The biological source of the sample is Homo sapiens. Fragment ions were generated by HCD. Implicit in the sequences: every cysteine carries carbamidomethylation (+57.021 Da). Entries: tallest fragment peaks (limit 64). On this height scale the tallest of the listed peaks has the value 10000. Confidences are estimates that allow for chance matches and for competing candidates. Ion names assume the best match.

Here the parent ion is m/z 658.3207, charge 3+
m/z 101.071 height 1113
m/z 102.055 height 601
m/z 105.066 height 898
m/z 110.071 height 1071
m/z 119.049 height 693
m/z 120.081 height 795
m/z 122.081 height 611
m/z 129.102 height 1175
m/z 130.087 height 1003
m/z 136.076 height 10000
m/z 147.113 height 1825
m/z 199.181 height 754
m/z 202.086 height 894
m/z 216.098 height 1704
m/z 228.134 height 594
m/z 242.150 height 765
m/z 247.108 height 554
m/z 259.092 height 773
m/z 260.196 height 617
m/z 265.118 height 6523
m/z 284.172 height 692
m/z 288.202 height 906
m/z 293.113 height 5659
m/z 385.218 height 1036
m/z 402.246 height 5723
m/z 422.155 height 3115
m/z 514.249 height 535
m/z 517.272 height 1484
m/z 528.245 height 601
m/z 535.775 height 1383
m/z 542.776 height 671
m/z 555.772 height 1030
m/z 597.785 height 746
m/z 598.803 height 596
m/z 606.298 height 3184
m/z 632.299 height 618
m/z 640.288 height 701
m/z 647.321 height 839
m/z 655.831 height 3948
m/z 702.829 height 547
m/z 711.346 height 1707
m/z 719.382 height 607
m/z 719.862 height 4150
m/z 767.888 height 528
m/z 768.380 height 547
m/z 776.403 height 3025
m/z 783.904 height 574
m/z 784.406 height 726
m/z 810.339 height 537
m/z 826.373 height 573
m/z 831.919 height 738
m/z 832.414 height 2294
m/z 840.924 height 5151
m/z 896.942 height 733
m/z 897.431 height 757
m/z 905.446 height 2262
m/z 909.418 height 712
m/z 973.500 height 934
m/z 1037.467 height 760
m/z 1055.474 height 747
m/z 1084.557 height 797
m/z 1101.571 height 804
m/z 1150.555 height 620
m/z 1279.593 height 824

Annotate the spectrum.
402.246 → y3
517.272 → y4
632.299 → y5
826.373 → y7
555.772 → y10(2+)
606.298 → y11(2+)
655.831 → y12(2+)
719.862 → y13(2+)
776.403 → y14(2+)
840.924 → y15(2+)
905.446 → y16(2+)
293.113 → b2
422.155 → b3
385.218 → y3-17
597.785 → y11-17(2+)
647.321 → y12-17(2+)
711.346 → y13-17(2+)
767.888 → y14-17(2+)
831.919 → y15-18(2+)
832.414 → y15-17(2+)
265.118 → a2
228.134 → int QV
242.150 → int LQ
259.092 → int EE
101.071 → Q immonium
102.055 → E immonium
110.071 → H immonium
136.076 → Y immonium

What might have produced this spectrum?
YEELQVTAGRHGDDLRN (firm)

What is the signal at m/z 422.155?
The m/z 422.155 peak is b3, meaning the first 3 residues (YEE), charge 1+.

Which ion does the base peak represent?
For m/z 136.076, the assignment is Y immonium: the immonium ion of tyrosine.